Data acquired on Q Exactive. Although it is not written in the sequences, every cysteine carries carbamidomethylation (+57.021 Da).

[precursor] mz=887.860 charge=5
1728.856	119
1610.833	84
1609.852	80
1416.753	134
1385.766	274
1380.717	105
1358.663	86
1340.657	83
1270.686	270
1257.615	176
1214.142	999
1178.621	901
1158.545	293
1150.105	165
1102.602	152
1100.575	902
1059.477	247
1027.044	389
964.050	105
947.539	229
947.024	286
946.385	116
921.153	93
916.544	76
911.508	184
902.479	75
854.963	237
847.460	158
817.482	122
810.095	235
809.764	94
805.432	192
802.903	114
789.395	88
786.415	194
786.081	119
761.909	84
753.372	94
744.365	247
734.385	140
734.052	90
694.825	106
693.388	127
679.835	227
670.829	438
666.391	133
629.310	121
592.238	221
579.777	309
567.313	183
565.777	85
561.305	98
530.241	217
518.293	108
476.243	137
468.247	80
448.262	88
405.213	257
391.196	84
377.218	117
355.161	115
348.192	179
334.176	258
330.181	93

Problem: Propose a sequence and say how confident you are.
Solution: SECSKPEQLVVTFVAGYIAGVFCAIVSHPADSVVSVLNKEK - very high, 99%

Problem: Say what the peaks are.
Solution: y23^2 1214.142, y20^2 1100.575, y22^2 1178.621, b12-H2O^2 670.829, y19^2 1027.044, b10^2 579.777, b10 1158.545, y18^2 947.024, y13 1385.766, y24^2 1270.686, internal GYI 334.176, internal AGYI 405.213, b13-H2O^2 744.365, b9 1059.477, y16^2 854.963, y23^3 isotope 810.095, y18^2 isotope 947.539, b12^2 679.835, b5 592.238, b9^2 530.241, y22^3 isotope 786.415, y15^2 805.432, y17^2 911.508, internal PEQLV 567.313, internal VTF 348.192, b11 1257.615, y21^2 1150.105, y24^3 847.460, y20^3 isotope 734.385, internal PEQLVV 666.391, y13^2 693.388, y7 817.482, b11^2 629.310, y22^3 786.081, b8 946.385, internal PEQ 355.161, b14^2 802.903, y4 518.293, y26^2 1380.717, b13^2 753.372, y23^3 809.764, internal VTF-H2O 330.181, y20^3 734.052, b12 1358.663, y15 isotope 1610.833, y14^2 761.909, internal VAGY 391.196, b12-H2O 1340.657, internal PEQL 468.247, y15 1609.852, y8 916.544

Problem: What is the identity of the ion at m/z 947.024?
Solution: That peak, m/z 947.024, is y18^2: the last 18 residues (AIVSHPADSVVSVLNKEK), charge 2+.